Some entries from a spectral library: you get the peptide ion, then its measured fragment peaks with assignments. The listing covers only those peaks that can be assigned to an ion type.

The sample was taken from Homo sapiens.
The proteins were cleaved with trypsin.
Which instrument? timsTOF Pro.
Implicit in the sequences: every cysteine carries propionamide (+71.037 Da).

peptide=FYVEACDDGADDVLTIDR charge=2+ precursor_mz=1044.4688
283.145; 13 a2
300.158; 12 int VEA
311.141; 45 b2
403.229; 37 y3
410.210; 36 b3
504.280; 168 y4
539.249; 42 b4
610.289; 104 b5
617.367; 77 y5
716.429; 35 y6
784.332; 30 b6
831.446; 23 y7
889.395; 46 y16^2
946.491; 47 y8
1074.544; 79 y10
1189.568; 74 y11
1304.601; 77 y12
1471.569; 16 b13
1478.637; 81 y13
1549.681; 60 y14
1678.721; 20 y15
2087.926; 999 precursor
Confidence in the match: 0.99

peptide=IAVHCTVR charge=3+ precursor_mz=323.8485
257.163; 26 y2-NH3
258.093; 111 int CT-H2O
274.189; 53 y2
276.105; 56 int CT
284.120; 28 int HC-CO
312.114; 29 int HC
343.678; 98 y5^2
375.239; 55 y3
413.162; 41 int HCT
420.222; 27 y7-NH3^2
531.264; 21 y4-H2O
532.258; 84 y4-NH3
549.283; 999 y4
669.318; 98 y5-NH3
686.340; 459 y5
785.414; 21 y6
Confidence in the match: 0.99

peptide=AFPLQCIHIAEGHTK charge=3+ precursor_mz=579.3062
513.247; 56 int PLQC
553.265; 25 y5-H2O
571.286; 53 y5
642.325; 122 y6
645.314; 79 y11-H2O^2
654.336; 29 y11^2
710.873; 168 y12^2
750.395; 101 y13-H2O^2
755.404; 120 y7
763.398; 60 int PLQCIH
892.459; 89 y8
1005.540; 44 y9
1179.593; 86 y10
1289.643; 197 y11-H2O
1499.789; 155 y13-H2O
1517.793; 999 y13
Confidence in the match: 0.99

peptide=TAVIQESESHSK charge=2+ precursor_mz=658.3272
272.166; 98 b3
385.251; 66 b4
458.235; 119 y4
466.209; 100 y8^2
513.307; 55 b5
522.753; 257 y9^2
587.278; 278 y5
649.328; 48 precursor-H2O^2
674.318; 177 y6
785.339; 115 y7-H2O
803.352; 606 y7
913.402; 182 y8-H2O
914.380; 266 y8-NH3
931.409; 935 y8
1044.498; 352 y9
1126.548; 77 y10-NH3
1143.562; 454 y10
1315.649; 999 precursor
Confidence in the match: 0.99

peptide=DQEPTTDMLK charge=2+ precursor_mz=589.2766
227.066; 41 b2-NH3
244.097; 101 b2
356.110; 64 b3-NH3
373.138; 95 b3
415.185; 185 int PTTD
506.259; 49 y4
546.223; 102 int PTTDM
607.315; 139 y5
659.309; 70 int PTTDML
690.351; 53 y6-H2O
708.361; 187 y6
805.414; 999 y7
916.447; 108 y8-H2O
934.459; 219 y8
Confidence in the match: 0.99